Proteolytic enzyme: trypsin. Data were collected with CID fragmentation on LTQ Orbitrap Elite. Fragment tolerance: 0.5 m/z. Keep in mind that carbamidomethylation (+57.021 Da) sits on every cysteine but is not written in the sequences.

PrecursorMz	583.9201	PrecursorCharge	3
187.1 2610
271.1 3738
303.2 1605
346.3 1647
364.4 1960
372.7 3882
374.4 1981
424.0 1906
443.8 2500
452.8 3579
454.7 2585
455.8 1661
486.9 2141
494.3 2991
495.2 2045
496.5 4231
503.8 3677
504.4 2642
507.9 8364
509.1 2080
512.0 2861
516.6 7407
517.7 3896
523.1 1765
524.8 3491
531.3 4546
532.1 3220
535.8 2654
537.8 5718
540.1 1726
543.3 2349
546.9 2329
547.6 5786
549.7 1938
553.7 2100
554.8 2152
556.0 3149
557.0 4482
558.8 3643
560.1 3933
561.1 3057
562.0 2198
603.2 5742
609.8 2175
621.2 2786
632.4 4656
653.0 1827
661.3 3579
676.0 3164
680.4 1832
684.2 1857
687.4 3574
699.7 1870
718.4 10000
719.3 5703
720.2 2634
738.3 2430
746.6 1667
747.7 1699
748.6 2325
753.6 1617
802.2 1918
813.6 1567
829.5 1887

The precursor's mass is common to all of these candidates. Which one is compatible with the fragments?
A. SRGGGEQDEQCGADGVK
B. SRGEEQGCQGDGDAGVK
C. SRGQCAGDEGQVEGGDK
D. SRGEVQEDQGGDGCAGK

SRGEEQGCQGDGDAGVK, choice B. The b and y ions that match come to 6 for A, 15 for B, 5 for C and 6 for D.

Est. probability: 0.99
Fragment assignments:
ion	m/z
y_8	718.4
b_9(2+)	516.6
b_11(2+)	603.2
y_8 isotope	719.3
b_7(2+)	372.7
y_10(2+)	503.8
b_8(2+)	452.8
y_7	661.3
b_6	687.4
y_11(2+)	532.1
y_4	374.4
b_16(2+)	802.2
y_9(2+)	424.0
y_3	303.2